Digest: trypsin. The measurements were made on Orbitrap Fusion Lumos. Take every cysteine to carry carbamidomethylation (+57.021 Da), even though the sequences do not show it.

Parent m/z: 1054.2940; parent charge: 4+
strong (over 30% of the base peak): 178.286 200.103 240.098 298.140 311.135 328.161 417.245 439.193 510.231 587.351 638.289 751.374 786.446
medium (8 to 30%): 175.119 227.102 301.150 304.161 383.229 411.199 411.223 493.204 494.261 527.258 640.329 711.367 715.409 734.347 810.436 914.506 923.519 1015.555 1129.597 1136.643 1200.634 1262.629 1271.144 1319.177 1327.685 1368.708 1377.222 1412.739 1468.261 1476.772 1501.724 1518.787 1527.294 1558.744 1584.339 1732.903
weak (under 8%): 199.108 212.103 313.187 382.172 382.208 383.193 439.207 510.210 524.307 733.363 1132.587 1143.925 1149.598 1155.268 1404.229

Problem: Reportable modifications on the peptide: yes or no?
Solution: Yes, the peptide carries cyclisation to pyroglutamate on the N-terminus.

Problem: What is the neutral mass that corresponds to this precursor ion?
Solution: 4213.147 Da, i.e. (m/z − 1.00728) × 4.

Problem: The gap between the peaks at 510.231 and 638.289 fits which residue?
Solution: The spacing comes out at 128.058. That corresponds to glutamine (Q), residue mass 128.059.

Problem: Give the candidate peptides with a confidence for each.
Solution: (pyro)-QQAQAQLPEAITQAVIGRPINFQGLGGDEANTQAQGILER
Confidence: 99%

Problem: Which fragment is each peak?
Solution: 175.119 y1, 304.161 y2, 417.245 y3, 587.351 y5, 715.409 y6, 786.446 y7, 914.506 y8, 1015.555 y9, 1129.597 y10, 1200.634 y11, 1501.724 y14, 1558.744 y15, 1271.144 y24++, 1327.685 y25++, 1377.222 y26++, 1412.739 y27++, 1476.772 y28++, 1527.294 y29++, 1155.268 y33+++, 240.098 b2, 311.135 b3, 439.193 b4, 510.231 b5, 638.289 b6, 751.374 b7, 1262.629 b12, 1319.177 y25-NH3++, 1368.708 y26-NH3++, 1404.229 y27-NH3++, 1468.261 y28-NH3++, 1518.787 y29-NH3++, 493.204 b5-NH3, 733.363 b7-H2O, 734.347 b7-NH3, 212.103 a2, 411.199 a4, 199.108 int PE-CO, 200.103 int QA, 227.102 int PE, 298.140 int PEA, 301.150 int TQA, 313.187 int AQL, 328.161 int QAQ, 411.223 int LPEA, 640.329 int PEAITQ

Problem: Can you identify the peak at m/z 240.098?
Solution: m/z 240.098 is b2: the first 2 residues (QQ), charge 1+.